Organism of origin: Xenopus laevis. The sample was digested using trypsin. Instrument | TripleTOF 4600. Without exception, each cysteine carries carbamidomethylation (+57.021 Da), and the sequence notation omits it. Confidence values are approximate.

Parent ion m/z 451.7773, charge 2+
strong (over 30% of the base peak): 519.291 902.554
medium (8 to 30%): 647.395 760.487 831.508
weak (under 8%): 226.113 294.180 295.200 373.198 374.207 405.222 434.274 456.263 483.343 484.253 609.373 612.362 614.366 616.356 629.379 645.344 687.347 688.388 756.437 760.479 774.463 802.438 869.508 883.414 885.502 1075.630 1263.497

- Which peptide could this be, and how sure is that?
  AALKPQFK [almost certain, 99%]

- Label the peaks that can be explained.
  * 294.180 = y2
* 519.291 = y4
* 609.373 = b6
* 647.395 = y5
* 756.437 = b7
* 760.479 = y6
* 831.508 = y7

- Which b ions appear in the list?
  b6 and b7.

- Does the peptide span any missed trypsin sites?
  Count: 0.

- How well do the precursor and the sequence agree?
  Taking 451.7765 as the calculated m/z, the error equals +1.7 ppm.